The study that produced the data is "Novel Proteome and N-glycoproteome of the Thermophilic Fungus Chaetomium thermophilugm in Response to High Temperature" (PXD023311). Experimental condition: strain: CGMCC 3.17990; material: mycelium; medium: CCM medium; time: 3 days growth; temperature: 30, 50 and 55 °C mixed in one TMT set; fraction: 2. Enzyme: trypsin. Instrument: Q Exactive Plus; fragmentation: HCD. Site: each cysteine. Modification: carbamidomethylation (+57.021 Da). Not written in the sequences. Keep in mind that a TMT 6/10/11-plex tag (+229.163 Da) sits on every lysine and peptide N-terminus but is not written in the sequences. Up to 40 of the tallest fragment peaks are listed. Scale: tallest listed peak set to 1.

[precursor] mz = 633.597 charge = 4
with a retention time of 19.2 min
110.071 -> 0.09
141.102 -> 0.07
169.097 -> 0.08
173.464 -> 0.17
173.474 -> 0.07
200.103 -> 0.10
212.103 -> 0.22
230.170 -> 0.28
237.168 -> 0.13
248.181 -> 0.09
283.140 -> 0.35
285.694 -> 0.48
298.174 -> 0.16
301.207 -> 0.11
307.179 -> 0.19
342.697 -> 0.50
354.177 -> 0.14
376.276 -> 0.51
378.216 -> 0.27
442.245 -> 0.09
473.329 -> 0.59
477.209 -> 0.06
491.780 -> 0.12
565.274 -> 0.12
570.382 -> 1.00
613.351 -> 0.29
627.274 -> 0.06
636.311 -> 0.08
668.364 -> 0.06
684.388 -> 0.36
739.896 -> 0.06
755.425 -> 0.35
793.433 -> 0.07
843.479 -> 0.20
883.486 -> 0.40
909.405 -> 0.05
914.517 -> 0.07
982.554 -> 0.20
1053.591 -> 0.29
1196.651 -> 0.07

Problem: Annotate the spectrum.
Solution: internal AP-CO (141.102); internal AP (169.097); internal QA (200.103); internal PN (212.103); whole tag (230.170); y(2)++ (237.168); internal APN (283.140); y(3)++ (285.694); b(1) (301.207); internal APNA (354.177); y(1) (376.276); y(2) (473.329); internal PNAPNA (565.274); y(3) (570.382); b(4) (613.351); b(5) (684.388); y(13)++ (739.896); b(6) (755.425); y(6) (843.479); b(7) (883.486); y(7) (914.517); b(8) (982.554); b(9) (1053.591); y(10) (1196.651)

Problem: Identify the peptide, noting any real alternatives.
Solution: APSQAAQVAPNAPNAASGEPPK (99%)